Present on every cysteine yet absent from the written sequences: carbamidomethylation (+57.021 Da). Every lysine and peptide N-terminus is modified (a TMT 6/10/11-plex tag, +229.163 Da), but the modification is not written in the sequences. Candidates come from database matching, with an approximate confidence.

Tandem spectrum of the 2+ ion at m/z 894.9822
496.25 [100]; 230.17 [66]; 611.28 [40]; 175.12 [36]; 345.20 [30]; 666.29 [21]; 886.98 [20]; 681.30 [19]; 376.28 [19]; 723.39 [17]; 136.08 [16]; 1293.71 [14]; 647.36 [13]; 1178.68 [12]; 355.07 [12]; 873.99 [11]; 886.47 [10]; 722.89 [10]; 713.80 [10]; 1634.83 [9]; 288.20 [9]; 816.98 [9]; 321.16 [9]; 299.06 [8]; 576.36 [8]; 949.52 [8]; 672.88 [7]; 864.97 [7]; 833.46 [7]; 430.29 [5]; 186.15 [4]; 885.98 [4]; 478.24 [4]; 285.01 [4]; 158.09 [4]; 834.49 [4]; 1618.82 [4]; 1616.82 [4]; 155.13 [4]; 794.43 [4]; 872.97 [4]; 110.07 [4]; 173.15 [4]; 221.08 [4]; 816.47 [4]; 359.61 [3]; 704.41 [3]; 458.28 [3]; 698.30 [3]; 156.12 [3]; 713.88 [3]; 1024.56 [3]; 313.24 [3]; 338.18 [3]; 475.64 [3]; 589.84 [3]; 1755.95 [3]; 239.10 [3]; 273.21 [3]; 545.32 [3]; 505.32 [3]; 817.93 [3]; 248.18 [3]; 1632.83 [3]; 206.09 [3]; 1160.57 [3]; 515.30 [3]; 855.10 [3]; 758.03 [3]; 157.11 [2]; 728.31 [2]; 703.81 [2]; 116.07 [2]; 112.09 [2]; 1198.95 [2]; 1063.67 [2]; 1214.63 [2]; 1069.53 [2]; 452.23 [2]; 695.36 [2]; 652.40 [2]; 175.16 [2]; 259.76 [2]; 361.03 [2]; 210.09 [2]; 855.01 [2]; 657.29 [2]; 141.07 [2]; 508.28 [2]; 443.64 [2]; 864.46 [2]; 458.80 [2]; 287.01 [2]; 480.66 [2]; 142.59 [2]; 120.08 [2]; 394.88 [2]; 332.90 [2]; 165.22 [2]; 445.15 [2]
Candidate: DITKFDDGTYR - firm, 98%
Molecular formula: C74[13C]8H127N17[15N]2O25
Calculated monoisotopic mass: 1787.9460 Da
Intensity explained: 56%
Bond coverage: 6 of 10
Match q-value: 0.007
Neutral mass: 1787.950 Da
Peaks accounted for:
- 112.09: immonium R-NH3
- 120.08: immonium F
- 136.08: immonium Y
- 157.11: y1-H2O
- 158.09: y1-NH3
- 175.12: y1
- 230.17: intact tag
- 321.16: y2-NH3
- 338.18: y2
- 345.20: b1
- 430.29: a2
- 458.28: b2
- 478.24: y4-H2O
- 496.25: y4
- 589.84: b6++
- 611.28: y5
- 647.36: b7++
- 713.88: y10-H2O++
- 722.89: y10++
- 723.39: y10++ 13C
- 885.98: parent-H2O++
- 886.47: parent-NH3++
- 886.98: parent-NH3++ 13C
- 1178.68: b6
- 1293.71: b7

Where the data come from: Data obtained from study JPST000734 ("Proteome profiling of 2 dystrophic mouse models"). The sample was obtained from Mus musculus. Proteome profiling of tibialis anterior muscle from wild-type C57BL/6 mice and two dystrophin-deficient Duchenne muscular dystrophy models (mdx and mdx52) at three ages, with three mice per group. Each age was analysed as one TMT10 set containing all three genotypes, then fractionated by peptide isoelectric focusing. Experimental condition: strain: C57BL/6 background; material: tibialis anterior muscle; health: mixed: healthy and Duchenne muscular dystrophy models; time: 16 weeks of age; multiplexed genotypes: wild type, mdx, mdx52 (3 mice each); fraction: IEF fraction 30. The sample was digested using trypsin. Tandem mass spectra were obtained on Q Exactive by means of HCD fragmentation.